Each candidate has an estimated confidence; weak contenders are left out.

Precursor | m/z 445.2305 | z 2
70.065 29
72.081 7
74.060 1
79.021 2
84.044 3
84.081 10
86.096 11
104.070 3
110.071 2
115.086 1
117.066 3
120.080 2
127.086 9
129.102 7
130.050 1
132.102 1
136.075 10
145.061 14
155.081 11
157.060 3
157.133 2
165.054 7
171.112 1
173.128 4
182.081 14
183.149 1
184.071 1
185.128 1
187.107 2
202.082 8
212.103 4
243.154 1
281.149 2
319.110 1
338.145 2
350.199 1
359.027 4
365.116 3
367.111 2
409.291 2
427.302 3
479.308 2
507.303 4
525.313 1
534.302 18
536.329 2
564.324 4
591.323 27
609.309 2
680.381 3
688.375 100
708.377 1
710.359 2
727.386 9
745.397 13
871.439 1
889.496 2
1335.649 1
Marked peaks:
- 182.081: y1 +Y
- 281.149: y2 +V
- 534.302: y4 +PR
- 591.323: y5 +G
- 688.375: y6 +P
- 745.397: y7 +G
- 145.061: b2 +SG
- 202.082: b3 +G
- 609.309: b7
- 708.377: b8 +V
- 184.071: b3-H2O
- 338.145: b5-H2O
- 117.066: a2
- 680.381: a8
- 127.086: internal GP-CO
- 155.081: internal GP
- 212.103: internal GGP
- 507.303: internal PGPRV
- 70.065: immonium P
- 72.081: immonium V
- 136.075: immonium Y
Likeliest peptide: SGGPGPRVY
P(correct): 99%
Modifications: none; Chemical formula: C39H60N12O12; Monoisotopic mass: 888.4454 Da; Bond coverage: 6 of 8; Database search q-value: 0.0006; Protein: Protein phosphatase 1 regulatory subunit 14B (PPP1R14B, Q96C90); Organism: Homo sapiens; Measured neutral mass: 888.446 Da; Order not shown by the fragments: S1-G2, P6-R7

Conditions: Species listed for the study: Homo sapiens and Human immunodeficiency virus 1. The study examines how HLA-C*12:02-restricted CD8+ T cells select an HIV-1 Pol escape mutant (PolV472A) and how KIR2DL2+ NK cells recognise cells infected with it. HLA class I immunopeptidomes were profiled from CD4.221-C*12:02 cells infected with wild-type NL4-3 or the PolV472A mutant virus, each sample split into odd and even HPLC fraction pools. HLA class I-peptide complexes immunoprecipitated with W6/32 from infected cells, acid-eluted, RP-HPLC pre-fractionated into odd/even pools; nanoLC C18 60 min gradient, Q Exactive HF-X DDA, HCD. The experiment did not involve protease digestion of the sample.